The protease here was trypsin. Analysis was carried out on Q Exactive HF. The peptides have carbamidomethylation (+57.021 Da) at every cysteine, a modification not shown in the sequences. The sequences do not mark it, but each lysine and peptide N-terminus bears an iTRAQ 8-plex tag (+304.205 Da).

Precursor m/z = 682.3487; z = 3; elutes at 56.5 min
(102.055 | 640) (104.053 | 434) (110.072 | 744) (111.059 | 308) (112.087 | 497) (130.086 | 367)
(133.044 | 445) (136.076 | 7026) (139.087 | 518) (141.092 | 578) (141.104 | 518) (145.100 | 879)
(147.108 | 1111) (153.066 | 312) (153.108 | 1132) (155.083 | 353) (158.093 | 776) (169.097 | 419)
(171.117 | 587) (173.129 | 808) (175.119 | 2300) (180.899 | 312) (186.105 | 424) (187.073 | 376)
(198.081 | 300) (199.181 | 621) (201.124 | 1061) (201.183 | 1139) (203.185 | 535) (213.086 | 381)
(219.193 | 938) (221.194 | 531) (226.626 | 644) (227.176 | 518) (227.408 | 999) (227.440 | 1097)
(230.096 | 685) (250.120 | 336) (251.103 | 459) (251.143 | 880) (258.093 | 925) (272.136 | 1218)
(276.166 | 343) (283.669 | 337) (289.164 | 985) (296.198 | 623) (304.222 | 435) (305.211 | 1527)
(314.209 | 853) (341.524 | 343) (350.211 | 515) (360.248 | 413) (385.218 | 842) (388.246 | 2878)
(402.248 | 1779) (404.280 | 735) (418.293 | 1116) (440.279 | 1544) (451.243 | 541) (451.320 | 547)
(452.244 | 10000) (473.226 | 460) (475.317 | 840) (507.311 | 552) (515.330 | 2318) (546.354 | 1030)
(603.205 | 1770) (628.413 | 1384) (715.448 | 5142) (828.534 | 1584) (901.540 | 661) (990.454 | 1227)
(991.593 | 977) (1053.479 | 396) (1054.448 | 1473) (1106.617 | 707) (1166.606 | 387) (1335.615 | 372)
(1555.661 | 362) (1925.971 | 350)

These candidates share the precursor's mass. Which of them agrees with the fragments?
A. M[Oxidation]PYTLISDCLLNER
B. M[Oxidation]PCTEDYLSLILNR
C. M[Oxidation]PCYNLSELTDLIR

Answer: B
b and y ion matches: 2 for A, 11 for B and 2 for C.

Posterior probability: 99%
What each peak is: [(175.119, "y1"), (289.164, "y2"), (402.248, "y3"), (515.330, "y4"), (628.413, "y5"), (715.448, "y6"), (828.534, "y7"), (991.593, "y8"), (1106.617, "y9"), (452.244, "b1"), (1054.448, "b6"), (158.093, "y1-NH3"), (272.136, "y2-NH3"), (385.218, "y3-NH3"), (990.454, "b6-CH4SO"), (173.129, "int(LS-CO)"), (199.181, "int(LI-CO)"), (201.124, "int(LS)"), (227.176, "int(LI)"), (230.096, "int(PC-CO)"), (258.093, "int(PC)"), (296.198, "int(LSL-H2O)"), (314.209, "int(LSL)"), (603.205, "int(PCTED)"), (102.055, "immonium E"), (104.053, "immonium M"), (112.087, "immonium R-NH3"), (133.044, "immonium C(cam)"), (136.076, "immonium Y"), (305.211, "intact tag")]